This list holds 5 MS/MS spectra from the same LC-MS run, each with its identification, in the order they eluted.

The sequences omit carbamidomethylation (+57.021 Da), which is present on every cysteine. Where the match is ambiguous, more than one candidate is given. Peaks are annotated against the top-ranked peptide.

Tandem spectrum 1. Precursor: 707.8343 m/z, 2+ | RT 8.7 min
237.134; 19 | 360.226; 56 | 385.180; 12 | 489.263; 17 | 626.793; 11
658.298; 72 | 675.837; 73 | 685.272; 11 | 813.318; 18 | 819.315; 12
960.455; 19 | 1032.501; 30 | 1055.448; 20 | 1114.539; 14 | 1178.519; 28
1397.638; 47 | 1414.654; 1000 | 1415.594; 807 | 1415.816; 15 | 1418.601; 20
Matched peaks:
ion	m/z
y3+ +VNK	360.226
y4+ +E	489.263
y8+	960.455
y10+ +M(ox)A	1178.519
y11++ +H	658.298
b2+ +VH	237.134
b7+	813.318
b9+ +LE	1055.448
y10-CH4SO+	1114.539
prec-CH4SO++	675.837
prec+	1414.654
Proposed sequence: VHM(ox)ADNELEVNK (prob. 90%)
Mods: oxidation on M3
Precursor mass error: -1.3 ppm

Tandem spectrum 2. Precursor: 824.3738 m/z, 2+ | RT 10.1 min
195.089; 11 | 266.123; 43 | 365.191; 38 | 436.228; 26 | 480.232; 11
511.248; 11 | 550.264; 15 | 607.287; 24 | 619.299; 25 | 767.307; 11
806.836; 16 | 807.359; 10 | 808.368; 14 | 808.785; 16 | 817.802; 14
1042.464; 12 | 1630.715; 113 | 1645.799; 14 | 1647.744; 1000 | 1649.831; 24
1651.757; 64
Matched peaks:
ion	m/z
y5+	619.299
b2+ +GH	195.089
b3+ +A	266.123
b4+ +V	365.191
b5+ +A	436.228
b6+ +N	550.264
b7+ +G	607.287
b8+ +C	767.307
prec+	1647.744
Proposed sequence: GHAVANGCYVCAVNR (prob. 90%)
Mods: only the fixed ones
Precursor mass error: -4.6 ppm

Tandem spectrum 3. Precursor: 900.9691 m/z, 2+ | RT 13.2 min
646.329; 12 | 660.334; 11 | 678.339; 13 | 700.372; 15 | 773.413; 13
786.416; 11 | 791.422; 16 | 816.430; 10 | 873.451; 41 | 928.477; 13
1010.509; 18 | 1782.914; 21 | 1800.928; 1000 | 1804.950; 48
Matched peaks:
ion	m/z
y5+	646.329
y7+ +AV	816.430
y8+ +G	873.451
y9+ +H	1010.509
y12++ +YLL	700.372
y14++ +AT	786.416
b6+	678.339
b7+ +L	791.422
b8+ +H	928.477
b6-H2O+	660.334
b7-H2O+	773.413
prec+	1800.928
Proposed sequence: TQATYLLHGAVSQQQR (prob. 90%)
Mods: none
Precursor mass error: -2.3 ppm

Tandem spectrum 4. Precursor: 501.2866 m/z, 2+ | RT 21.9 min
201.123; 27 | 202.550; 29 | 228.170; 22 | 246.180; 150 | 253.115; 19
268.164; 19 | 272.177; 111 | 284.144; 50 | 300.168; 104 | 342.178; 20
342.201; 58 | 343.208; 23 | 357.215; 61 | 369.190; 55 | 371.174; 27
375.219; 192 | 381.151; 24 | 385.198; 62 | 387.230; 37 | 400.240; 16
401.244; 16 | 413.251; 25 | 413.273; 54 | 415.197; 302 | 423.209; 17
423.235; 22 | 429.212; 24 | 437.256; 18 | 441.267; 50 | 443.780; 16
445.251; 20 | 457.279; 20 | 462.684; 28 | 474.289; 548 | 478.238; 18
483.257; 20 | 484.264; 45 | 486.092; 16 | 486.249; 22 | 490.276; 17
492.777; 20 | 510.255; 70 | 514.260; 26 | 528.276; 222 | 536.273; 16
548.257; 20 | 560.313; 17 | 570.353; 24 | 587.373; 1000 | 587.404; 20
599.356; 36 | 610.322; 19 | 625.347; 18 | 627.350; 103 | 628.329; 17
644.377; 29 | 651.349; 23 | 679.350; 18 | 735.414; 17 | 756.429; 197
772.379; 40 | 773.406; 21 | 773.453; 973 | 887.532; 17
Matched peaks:
ion	m/z
y2+ +VK	246.180
y3+ +E	375.219
y4+ +V	474.289
y5+ +L	587.373
y6+ +W	773.453
y6++	387.230
y7++ +L	443.780
b3+ +DLW	415.197
b4+ +L	528.276
b5+ +V	627.350
y2-H2O+	228.170
y3-H2O+	357.215
y5-NH3+	570.353
y6-NH3+	756.429
a2+	201.123
a5+	599.356
prec-NH3++	492.777
internal-LW-CO	272.177
internal-LW	300.168
internal-LVE	342.201
internal-LWL	413.251
internal-LVEV	441.267
Proposed sequence: DLWLVEVK (prob. 99%)
Mods: none
Precursor mass error: -0.7 ppm

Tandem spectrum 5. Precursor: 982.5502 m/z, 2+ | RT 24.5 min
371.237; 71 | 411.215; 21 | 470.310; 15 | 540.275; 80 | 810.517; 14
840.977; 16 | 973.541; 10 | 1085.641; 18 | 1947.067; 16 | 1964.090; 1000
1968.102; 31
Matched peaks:
ion	m/z
y3+ +PVR	371.237
y4+ +V	470.310
y7+ +LNL	810.517
y9+ +FQ	1085.641
y15++	840.977
b6+	540.275
prec-H2O++	973.541
prec+	1964.090
Proposed sequence: SPVQGAPLEFQLNLVPVR (prob. 90%)
Mods: none
Precursor mass error: -1.7 ppm

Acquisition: Sample organism: Akkermansia muciniphila ATCC BAA-835. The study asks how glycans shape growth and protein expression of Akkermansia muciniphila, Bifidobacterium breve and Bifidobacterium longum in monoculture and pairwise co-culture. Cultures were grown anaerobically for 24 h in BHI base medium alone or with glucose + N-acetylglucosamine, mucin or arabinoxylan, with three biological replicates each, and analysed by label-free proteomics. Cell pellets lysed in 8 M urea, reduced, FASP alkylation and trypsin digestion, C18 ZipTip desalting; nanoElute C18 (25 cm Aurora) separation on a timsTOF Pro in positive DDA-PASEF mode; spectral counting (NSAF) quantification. The sample: strain: ATCC BAA-835; treatment: monoculture; medium: BHI base medium; material: cell pellet; time: 24 h. Protein digestion was performed with trypsin. Measurements were performed with timsTOF Pro as the instrument.